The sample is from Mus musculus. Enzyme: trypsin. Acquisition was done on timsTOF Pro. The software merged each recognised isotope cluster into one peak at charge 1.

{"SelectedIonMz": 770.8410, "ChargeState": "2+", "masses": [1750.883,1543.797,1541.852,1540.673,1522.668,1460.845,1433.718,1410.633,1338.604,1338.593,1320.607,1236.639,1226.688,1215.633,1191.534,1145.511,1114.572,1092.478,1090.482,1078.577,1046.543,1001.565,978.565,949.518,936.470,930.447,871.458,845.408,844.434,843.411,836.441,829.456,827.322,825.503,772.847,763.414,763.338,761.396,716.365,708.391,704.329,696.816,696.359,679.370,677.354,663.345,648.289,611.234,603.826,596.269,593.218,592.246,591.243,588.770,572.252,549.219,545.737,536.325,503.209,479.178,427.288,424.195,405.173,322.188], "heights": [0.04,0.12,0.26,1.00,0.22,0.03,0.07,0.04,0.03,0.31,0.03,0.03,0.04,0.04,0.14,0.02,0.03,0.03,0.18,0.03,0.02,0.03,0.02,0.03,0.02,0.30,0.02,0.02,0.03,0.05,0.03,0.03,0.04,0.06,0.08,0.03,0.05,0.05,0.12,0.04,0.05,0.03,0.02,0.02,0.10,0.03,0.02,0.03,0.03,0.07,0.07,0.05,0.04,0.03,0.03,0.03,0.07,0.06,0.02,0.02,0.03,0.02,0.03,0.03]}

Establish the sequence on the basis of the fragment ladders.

Precursor at m/z 770.8410 and 2+, hence neutral mass 1539.667 Da.

y ions, from the C-terminus, starting at water plus a proton (19.018):
y2 322.188: +303.170 = a gap consistent with F + R
y? 536.325: +214.137 = a gap consistent with L/I + T
y? 696.359: +160.034 = C(+57.02)
y? 843.411: +147.052 = F
y? 930.447: +87.036 = S
y? 1090.482: +160.035 = C(+57.02)
y? 1191.534: +101.052 = T
y? 1338.593: +147.059 = F
The gap from the last y ion to the whole peptide (MH+) is 202.08, which corresponds to a gap consistent with A + M, or T + T

So far the sequence reads [gap 202.08]FTC[Carbamidomethyl]SFC[Carbamidomethyl][gap 214.137][gap 303.170], with masses in place of the unread parts.

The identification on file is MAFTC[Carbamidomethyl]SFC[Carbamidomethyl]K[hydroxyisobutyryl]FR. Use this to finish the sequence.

MA weighs 202.078, for the gap of 202.08.
K[hydroxyisobutyryl] weighs 214.132, for the gap of 214.137.
FR weighs 303.170, for the gap of 303.170.
Calculated mass 1539.667 Da; observed 1539.667 Da.

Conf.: strong, 90%
Fragment matches:
322.188	y2
536.325	y3
696.359	y4
843.411	y5
930.447	y6
1090.482	y7
545.737	y7²⁺
1191.534	y8
596.269	y8²⁺
1338.593	y9
611.234	b5
1320.607	y9-H2O
696.816	y10-NH3²⁺
593.218	b5-H2O
827.322	b7-H2O
1540.673	parent